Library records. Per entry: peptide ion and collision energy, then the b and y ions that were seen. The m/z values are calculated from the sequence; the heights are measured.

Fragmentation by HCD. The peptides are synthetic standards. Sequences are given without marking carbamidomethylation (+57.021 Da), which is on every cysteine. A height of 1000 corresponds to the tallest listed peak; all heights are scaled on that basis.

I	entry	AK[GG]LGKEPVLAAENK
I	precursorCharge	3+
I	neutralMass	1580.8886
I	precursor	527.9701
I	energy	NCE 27
147.113  80 <y1>
261.156  160 <y2>
314.182  210 <b2>
323.182  120 <y6²⁺>
371.216  100 <b6²⁺>
390.198  90 <y3>
419.743  340 <b7²⁺>
421.243  330 <y8²⁺>
427.266  160 <b3>
461.235  380 <y4>
469.277  330 <b8²⁺>
484.288  50 <b4>
525.819  210 <b9²⁺>
532.273  870 <y5>
549.811  30 <y10²⁺>
561.338  80 <b10²⁺>
578.322  220 <y11²⁺>
596.856  40 <b11²⁺>
612.383  80 <b5>
634.864  530 <y12²⁺>
645.357  1000 <y6>
661.377  40 <b12²⁺>
741.425  330 <b6>
744.425  130 <y7>
755.933  40 <y13²⁺>
841.478  360 <y8>
937.547  260 <b8>
970.520  60 <y9>
1050.631  20 <b9>
//

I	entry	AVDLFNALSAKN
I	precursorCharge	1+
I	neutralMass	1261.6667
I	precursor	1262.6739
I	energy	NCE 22
419.225  320 <y4>
532.309  410 <y5>
603.346  250 <y6>
660.335  120 <b6>
717.389  320 <y7>
731.372  720 <b7>
844.456  1000 <b8>
864.457  130 <y8>
931.488  490 <b9>
977.541  570 <y9>
1002.525  720 <b10>
1092.568  140 <y10>
1130.620  840 <b11>
//

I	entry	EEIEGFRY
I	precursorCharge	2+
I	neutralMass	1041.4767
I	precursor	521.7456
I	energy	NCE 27
182.081  60 <y1>
259.092  410 <b2>
336.161  30 <y5²⁺>
338.182  150 <y2>
372.177  50 <b3>
392.703  180 <y6²⁺>
485.251  100 <y3>
501.219  10 <b4>
542.272  1000 <y4>
671.315  800 <y5>
784.399  360 <y6>
913.441  20 <y7>
//

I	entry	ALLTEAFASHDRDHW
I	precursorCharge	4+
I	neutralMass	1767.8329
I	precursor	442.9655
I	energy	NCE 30
185.128  690 <b2>
205.097  180 <y1>
298.213  90 <b3>
318.139  30 <y7³⁺>
341.818  30 <y8³⁺>
342.156  260 <y2>
390.841  90 <y9³⁺>
399.260  70 <b4>
414.520  20 <y10³⁺>
433.189  250 <y6²⁺>
457.183  20 <y3>
476.705  560 <y7²⁺>
491.216  30 <y12³⁺>
512.223  1000 <y8²⁺>
528.303  40 <b5>
585.757  790 <y9²⁺>
599.340  40 <b6>
613.284  180 <y4>
621.276  970 <y10²⁺>
685.797  700 <y11²⁺>
728.311  200 <y5>
736.321  690 <y12²⁺>
792.863  30 <y13²⁺>
865.370  120 <y6>
952.402  180 <y7>
1023.439  120 <y8>
1170.508  40 <y9>
1241.545  30 <y10>
//

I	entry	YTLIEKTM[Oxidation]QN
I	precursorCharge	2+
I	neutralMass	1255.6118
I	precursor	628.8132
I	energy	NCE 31
133.061  260 <y1>
261.119  130 <y2>
265.118  680 <b2>
378.202  210 <b3>
408.155  80 <y3>
440.216  80 <y7²⁺>
491.286  60 <b4>
496.758  50 <y8²⁺>
509.202  130 <y4>
637.297  310 <y5>
766.340  1000 <y6>
849.472  20 <b7>
879.424  800 <y7>
992.508  630 <y8>
996.507  80 <b8>
1093.556  100 <y9>
1124.566  30 <b9>
//

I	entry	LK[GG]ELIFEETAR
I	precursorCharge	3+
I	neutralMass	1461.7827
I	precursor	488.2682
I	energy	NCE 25
174.106  20 <y3²⁺>
175.119  80 <y1>
246.156  80 <y2>
303.148  30 <y5²⁺>
347.204  290 <y3>
356.229  70 <b2>
376.682  370 <y6²⁺>
429.758  30 <b6²⁺>
476.246  730 <y4>
485.272  90 <b3>
598.356  620 <b4>
605.289  900 <y5>
609.324  20 <b9²⁺>
711.440  1000 <b5>
752.357  780 <y6>
858.508  220 <b6>
865.441  20 <y7>
987.551  30 <b7>
//

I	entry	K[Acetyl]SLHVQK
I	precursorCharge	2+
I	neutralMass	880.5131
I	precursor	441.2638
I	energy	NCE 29
147.113  1000 <y1>
258.145  740 <b2>
275.171  280 <y2>
312.695  170 <y5²⁺>
368.211  120 <b6²⁺>
371.229  140 <b3>
374.240  500 <y3>
508.288  680 <b4>
511.299  390 <y4>
607.356  610 <b5>
624.383  610 <y5>
711.415  850 <y6>
735.415  470 <b6>
//

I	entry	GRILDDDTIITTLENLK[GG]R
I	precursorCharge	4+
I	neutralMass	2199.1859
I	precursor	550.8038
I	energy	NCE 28
175.119  110 <y1>
214.130  30 <b2>
322.696  30 <y4²⁺>
387.217  30 <y5²⁺>
393.193  60 <b7²⁺>
401.235  60 <y9³⁺>
417.257  230 <y2>
438.930  30 <y10³⁺>
440.298  130 <b4>
494.283  370 <y7²⁺>
500.259  80 <b9²⁺>
530.341  110 <y3>
544.807  760 <y8²⁺>
555.325  140 <b5>
601.349  1000 <y9²⁺>
644.384  450 <y4>
657.891  200 <y10²⁺>
670.352  170 <b6>
708.414  50 <y11²⁺>
773.426  470 <y5>
785.379  490 <b7>
886.427  860 <b8>
987.558  300 <y7>
999.511  380 <b9>
1088.606  180 <y8>
1112.595  30 <b10>
//

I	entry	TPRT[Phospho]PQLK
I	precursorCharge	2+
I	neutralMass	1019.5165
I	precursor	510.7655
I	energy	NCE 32
147.113  840 <y1>
260.197  490 <y2>
355.209  70 <b3>
381.171  220 <b6²⁺>
411.715  110 <y6²⁺>
460.242  260 <y7²⁺>
485.308  1000 <y4>
536.223  280 <b4>
633.276  50 <b5>
761.334  500 <b6>
874.418  270 <b7>
//

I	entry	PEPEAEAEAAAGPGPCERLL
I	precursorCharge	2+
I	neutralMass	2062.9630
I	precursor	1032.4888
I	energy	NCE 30
227.103  550 <b2>
324.155  70 <b3>
401.287  100 <y3>
453.198  150 <b4>
524.235  150 <b5>
653.278  200 <b6>
724.315  90 <b7>
787.413  130 <y6>
853.357  150 <b8>
910.399  140 <b18²⁺>
919.441  650 <y18²⁺>
924.395  160 <b9>
941.487  700 <y8>
995.432  110 <b10>
998.509  1000 <y9>
1069.546  620 <y10>
1140.583  590 <y11>
1211.620  550 <y12>
1340.663  420 <y13>
1411.700  360 <y14>
1540.742  230 <y15>
1611.780  130 <y16>
1837.875  110 <y18>
//

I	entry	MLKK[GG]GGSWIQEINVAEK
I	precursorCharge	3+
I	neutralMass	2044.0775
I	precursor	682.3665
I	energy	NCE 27
147.113  140 <y1>
245.132  120 <b2>
276.155  50 <y2>
347.193  150 <y3>
373.227  20 <b3>
446.261  60 <y4>
465.748  70 <y8²⁺>
501.763  250 <b8²⁺>
522.290  110 <y9²⁺>
558.305  230 <b9²⁺>
560.304  260 <y5>
615.365  110 <b4>
622.334  140 <b10²⁺>
672.386  30 <b5>
673.388  410 <y6>
686.856  140 <b11²⁺>
687.357  70 <y12²⁺>
729.408  80 <b6>
800.419  30 <b13²⁺>
802.430  680 <y7>
816.440  120 <b7>
836.936  60 <y14²⁺>
849.953  40 <b14²⁺>
900.984  210 <y15²⁺>
930.489  1000 <y8>
957.526  90 <y16²⁺>
1002.519  320 <b8>
1043.573  190 <y9>
1115.603  160 <b9>
1229.652  20 <y10>
1430.727  20 <y13>
//

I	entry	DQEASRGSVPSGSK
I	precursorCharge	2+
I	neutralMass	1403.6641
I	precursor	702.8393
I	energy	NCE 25
147.113  50 <y1>
234.145  50 <y2>
244.093  50 <b2>
291.166  70 <y3>
373.135  30 <b3>
378.198  20 <y4>
475.251  720 <y5>
516.775  100 <y11²⁺>
574.320  40 <y6>
581.297  40 <y12²⁺>
629.787  30 <b13²⁺>
645.326  1000 <y13²⁺>
687.306  60 <b6>
718.373  50 <y8>
831.359  30 <b8>
930.428  560 <b9>
961.506  20 <y10>
1027.480  10 <b10>
1032.543  30 <y11>
1114.512  40 <b11>
1161.586  30 <y12>
1171.534  50 <b12>
1258.566  70 <b13>
//